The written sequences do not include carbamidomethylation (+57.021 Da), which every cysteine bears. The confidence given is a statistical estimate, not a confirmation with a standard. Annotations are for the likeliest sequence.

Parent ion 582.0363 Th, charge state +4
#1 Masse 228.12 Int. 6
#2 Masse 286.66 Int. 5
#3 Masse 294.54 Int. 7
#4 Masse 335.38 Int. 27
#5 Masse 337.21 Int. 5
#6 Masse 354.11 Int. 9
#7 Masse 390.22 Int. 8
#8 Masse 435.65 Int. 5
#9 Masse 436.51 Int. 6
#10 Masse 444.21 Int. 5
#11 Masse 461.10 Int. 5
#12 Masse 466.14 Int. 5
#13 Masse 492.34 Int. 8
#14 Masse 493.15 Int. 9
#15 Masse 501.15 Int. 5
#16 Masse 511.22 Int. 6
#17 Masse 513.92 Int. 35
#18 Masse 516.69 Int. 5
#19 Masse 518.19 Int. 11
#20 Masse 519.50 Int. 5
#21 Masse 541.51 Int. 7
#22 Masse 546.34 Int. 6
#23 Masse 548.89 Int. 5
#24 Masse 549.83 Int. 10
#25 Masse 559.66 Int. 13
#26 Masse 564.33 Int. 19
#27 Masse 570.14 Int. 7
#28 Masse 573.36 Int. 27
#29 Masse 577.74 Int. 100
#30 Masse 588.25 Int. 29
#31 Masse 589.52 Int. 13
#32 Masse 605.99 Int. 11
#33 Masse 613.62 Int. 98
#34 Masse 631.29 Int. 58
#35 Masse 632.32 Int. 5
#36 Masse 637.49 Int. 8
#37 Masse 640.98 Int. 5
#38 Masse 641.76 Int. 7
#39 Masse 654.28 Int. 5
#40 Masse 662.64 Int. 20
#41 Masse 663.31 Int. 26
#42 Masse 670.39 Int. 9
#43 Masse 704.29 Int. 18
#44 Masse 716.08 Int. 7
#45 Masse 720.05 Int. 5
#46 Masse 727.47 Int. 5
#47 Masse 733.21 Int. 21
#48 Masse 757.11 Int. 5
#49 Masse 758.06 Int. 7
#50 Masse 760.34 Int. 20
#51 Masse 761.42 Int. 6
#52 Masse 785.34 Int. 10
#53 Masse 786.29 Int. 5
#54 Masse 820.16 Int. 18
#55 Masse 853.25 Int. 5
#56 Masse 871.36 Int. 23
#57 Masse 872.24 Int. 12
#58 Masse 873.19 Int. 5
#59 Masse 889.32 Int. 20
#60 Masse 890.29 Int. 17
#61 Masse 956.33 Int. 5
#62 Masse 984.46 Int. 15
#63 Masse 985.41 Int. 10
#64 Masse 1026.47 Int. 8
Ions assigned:
390.22	y3
518.19	y4
631.29	y5
760.34	y6
889.32	y7
1026.47	y8
513.92	y8(2+)
613.62	y11(2+)
663.31	y12(2+)
820.16	y15(2+)
286.66	b5(2+)
444.21	b8(2+)
871.36	y7-H2O
632.32	y5 13C
761.42	y6 13C
872.24	y7-H2O 13C
Sequences that fit:
  QSAERNSNLVGAAHEELQQSR at M+1 [90%]
Mods: none
Calculated monoisotopic mass: 2323.1265 Da
Backbone bonds with an ion: 11 of 20
Precursor neutral mass: 2324.116 Da (M+1 peak)

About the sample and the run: The sample was prepared from Homo sapiens. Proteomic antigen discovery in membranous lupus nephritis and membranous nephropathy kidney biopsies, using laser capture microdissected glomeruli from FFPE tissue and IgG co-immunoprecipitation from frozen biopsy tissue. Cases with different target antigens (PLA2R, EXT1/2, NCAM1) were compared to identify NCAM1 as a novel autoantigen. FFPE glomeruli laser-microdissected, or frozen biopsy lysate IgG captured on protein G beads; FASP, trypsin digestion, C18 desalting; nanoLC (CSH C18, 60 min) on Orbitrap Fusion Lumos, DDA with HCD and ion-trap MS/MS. Digestion of the proteins employed trypsin. The instrument used was Orbitrap Fusion Lumos. The fragment scans are low resolution (about ±0.5 m/z).